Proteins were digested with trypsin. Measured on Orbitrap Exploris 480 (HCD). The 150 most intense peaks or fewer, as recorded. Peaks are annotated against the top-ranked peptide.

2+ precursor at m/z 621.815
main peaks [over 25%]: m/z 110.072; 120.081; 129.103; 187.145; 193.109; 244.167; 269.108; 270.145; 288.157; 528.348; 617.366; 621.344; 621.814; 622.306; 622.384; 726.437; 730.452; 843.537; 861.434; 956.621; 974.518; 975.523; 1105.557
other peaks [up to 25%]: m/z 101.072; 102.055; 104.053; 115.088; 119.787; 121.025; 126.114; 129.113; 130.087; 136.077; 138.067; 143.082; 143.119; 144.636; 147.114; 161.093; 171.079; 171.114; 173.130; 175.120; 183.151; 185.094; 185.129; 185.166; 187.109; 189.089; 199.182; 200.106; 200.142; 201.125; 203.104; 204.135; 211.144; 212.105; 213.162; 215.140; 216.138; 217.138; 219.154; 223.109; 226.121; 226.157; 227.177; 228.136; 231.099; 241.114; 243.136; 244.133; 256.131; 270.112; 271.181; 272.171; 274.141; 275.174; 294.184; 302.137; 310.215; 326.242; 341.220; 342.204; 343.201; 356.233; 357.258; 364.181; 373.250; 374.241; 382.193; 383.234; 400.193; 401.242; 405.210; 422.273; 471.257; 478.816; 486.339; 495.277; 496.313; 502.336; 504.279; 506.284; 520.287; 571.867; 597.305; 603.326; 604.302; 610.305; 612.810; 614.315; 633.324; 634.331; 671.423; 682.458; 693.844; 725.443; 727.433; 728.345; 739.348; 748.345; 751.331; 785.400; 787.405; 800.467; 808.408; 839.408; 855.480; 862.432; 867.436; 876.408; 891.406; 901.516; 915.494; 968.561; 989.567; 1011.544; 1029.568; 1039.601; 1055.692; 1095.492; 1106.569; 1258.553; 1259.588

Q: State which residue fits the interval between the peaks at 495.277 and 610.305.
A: That is a gap of 115.028, so it matches aspartate (D) (residue mass 115.027).

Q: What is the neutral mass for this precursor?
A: It is 1241.615 Da, since (m/z − 1.00728) × 2 gives that value.

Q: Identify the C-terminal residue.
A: R (arginine).

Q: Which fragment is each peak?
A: 175.120 (y1), 405.210 (y3), 504.279 (y4), 633.324 (y5), 748.345 (y6), 861.434 (y7), 974.518 (y8), 1105.557 (y9), 269.108 (b2), 382.193 (b3), 495.277 (b4), 610.305 (b5), 739.348 (b6), 364.181 (b3-H2O), 241.114 (a2), 612.810 (precursor-H2O++), 621.814 (precursor++), 342.204 (internal LLD), 102.055 (E immonium), 104.053 (M immonium), 110.072 (H immonium), 129.113 (R immonium), 270.112 (b2 13C), 634.331 (y5 13C), 862.432 (y7 13C), 975.523 (y8 13C), 1106.569 (y9 13C)

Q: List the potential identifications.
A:
* HMLLDEVTER	0.99
Looks chimeric with: TSVLLLDKVGAK (2+, m/z 622.39): 147.114 (y1), 189.089 (b2), 275.174 (y3), 288.157 (b3), 374.241 (y4), 401.242 (b4), 502.336 (y5), 617.366 (y6), 730.452 (y7), 843.537 (y8), 956.621 (y9), 1055.692 (y10)